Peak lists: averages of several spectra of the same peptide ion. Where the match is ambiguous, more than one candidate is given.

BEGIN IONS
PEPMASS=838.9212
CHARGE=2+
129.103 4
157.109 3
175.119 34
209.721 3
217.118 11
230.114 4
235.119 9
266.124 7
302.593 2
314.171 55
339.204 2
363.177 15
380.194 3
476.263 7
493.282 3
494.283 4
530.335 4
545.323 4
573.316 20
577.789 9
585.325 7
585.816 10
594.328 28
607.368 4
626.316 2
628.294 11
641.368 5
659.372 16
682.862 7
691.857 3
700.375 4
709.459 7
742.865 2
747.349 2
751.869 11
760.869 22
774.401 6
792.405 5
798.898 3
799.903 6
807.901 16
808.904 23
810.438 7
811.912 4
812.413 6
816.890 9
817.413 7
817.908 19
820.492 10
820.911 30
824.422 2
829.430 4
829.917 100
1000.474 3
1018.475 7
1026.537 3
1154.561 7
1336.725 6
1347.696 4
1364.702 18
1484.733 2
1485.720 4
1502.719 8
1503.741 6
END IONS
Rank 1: YNPDTRRDELLER - near certain
Modified residues: none
Calculated mass: 1675.8278 Da
Matched intensity: 40%
Peaks accounted for:
175.119: y1
530.335: y4
659.372: y5
774.401: y6
594.328: y9^2
700.375: y11^2
747.349: b6
1018.475: b8
1502.719: b12
751.869: b12^2
157.109: y1-18
641.368: y5-18
585.325: y9-18^2
585.816: y9-17^2
691.857: y11-17^2
1000.474: b8-18
1484.733: b12-18
1485.720: b12-17
742.865: b12-18^2
829.917: prec-18^2
1503.741: b12 isotope

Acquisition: Biological source: Escherichia coli. These are HCD spectra.